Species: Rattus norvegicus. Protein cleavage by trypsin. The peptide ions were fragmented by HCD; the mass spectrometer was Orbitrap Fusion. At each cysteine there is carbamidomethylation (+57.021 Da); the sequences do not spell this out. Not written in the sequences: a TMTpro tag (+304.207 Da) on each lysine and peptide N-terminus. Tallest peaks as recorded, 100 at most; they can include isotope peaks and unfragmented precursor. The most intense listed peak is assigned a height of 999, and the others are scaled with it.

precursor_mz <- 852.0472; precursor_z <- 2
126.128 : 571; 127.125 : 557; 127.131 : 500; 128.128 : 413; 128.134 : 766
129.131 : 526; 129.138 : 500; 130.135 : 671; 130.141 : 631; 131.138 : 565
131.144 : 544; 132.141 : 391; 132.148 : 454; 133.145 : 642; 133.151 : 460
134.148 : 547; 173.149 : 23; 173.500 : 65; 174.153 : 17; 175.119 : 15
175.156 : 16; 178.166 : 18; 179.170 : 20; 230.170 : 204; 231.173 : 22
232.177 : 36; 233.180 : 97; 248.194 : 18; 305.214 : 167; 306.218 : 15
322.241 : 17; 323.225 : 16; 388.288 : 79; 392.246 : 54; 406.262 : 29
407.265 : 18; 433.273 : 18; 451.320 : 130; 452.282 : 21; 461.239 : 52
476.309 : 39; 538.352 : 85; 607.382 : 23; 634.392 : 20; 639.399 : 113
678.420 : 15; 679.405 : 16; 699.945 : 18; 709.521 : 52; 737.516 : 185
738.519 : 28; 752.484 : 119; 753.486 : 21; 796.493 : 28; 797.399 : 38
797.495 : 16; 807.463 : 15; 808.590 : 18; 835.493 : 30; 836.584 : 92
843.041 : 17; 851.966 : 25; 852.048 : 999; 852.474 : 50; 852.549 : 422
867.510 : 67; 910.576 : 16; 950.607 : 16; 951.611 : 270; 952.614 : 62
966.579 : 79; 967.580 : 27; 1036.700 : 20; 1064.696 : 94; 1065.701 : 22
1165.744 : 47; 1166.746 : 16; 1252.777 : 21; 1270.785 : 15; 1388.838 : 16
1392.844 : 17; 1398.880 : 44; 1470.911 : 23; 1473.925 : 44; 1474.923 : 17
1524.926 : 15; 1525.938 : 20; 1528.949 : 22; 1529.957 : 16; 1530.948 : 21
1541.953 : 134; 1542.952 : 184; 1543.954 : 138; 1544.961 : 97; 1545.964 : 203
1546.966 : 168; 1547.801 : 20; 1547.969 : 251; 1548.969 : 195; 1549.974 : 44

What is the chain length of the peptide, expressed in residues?
7 residues in total.

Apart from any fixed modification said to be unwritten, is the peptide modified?
The answer is no.

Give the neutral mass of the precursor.
The expression (m/z − 1.00728) × 2 evaluates to 1702.080 Da.

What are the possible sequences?
#1 KVDITSK, firm, 99%

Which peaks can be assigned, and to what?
{"126.128": "tag reporter", "127.125": "tag reporter", "127.131": "tag reporter", "128.128": "tag reporter", "128.134": "tag reporter", "129.131": "tag reporter", "129.138": "tag reporter", "130.135": "tag reporter", "130.141": "tag reporter", "131.138": "tag reporter", "131.144": "tag reporter", "132.141": "tag reporter", "132.148": "tag reporter", "133.145": "tag reporter", "133.151": "tag reporter", "134.148": "tag reporter", "305.214": "tag ion", "306.218": "tag ion M+1", "451.320": "y1", "538.352": "y2", "639.399": "y3", "709.521": "a1", "737.516": "b1", "738.519": "b1 M+1", "752.484": "y4", "753.486": "y4 M+1", "808.590": "a2", "836.584": "b2", "843.041": "prec-H2O²⁺", "852.048": "prec²⁺", "852.549": "prec²⁺ M+1", "867.510": "y5", "951.611": "b3", "952.614": "b3 M+1", "966.579": "y6", "967.580": "y6 M+1", "1036.700": "a4", "1064.696": "b4", "1065.701": "b4 M+1", "1165.744": "b5", "1166.746": "b5 M+1", "1252.777": "b6"}

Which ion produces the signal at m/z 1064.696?
The peak at m/z 1064.696 is the ion b4, which here means the first 4 residues (KVDI), charge 1+.

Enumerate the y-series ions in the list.
y1, y2, y3, y4, y5 and y6.